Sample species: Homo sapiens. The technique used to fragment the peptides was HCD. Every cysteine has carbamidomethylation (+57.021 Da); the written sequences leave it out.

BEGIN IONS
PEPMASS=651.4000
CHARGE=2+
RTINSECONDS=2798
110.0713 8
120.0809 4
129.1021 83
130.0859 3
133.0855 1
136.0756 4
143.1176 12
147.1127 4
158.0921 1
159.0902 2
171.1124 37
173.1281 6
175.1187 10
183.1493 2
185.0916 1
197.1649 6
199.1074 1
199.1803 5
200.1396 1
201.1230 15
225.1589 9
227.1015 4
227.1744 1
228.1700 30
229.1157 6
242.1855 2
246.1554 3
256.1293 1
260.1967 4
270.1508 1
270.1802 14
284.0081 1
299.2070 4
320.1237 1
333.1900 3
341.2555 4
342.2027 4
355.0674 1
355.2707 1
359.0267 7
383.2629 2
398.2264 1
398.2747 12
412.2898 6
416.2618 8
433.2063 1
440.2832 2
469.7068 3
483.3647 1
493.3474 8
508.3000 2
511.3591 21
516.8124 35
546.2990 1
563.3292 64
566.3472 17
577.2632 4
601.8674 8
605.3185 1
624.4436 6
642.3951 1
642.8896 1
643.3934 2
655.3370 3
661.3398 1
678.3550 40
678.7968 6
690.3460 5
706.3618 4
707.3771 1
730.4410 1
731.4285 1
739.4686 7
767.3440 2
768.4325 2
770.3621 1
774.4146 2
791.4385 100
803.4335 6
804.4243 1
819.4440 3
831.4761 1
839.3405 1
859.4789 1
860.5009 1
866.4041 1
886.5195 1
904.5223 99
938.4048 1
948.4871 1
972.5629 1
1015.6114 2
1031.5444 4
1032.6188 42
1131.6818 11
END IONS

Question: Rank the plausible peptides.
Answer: RIKLIDFGLAR (prob. 0.85) or anything else (prob. 0.15)

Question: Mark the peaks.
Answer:
* 120.08 = immonium F
* 143.12 = internal GL-CO
* 158.09 = y1-NH3+
* 171.11 = internal GL
* 175.12 = y1+
* 199.18 = internal LI-CO
* 201.12 = internal ID-CO
* 227.17 = internal LI
* 229.12 = internal ID
* 242.19 = internal IK
* 246.16 = y2+
* 320.12 = internal DFG
* 342.20 = internal LID
* 355.27 = internal IKL
* 416.26 = y4+
* 433.21 = internal IDFG
* 508.30 = y9-NH3++
* 516.81 = y9++
* 546.30 = y5-NH3+
* 563.33 = y5+
* 642.40 = p-H2O++
* 642.89 = p-NH3++
* 643.39 = p-NH3++ M+1
* 678.36 = y6+
* 774.41 = y7-NH3+
* 791.44 = y7+
* 886.52 = y8-H2O+
* 904.52 = y8+
* 1032.62 = y9+

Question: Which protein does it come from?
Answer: Myosin light chain kinase, smooth muscle (MYLK, Q15746), residues 1600 to 1610.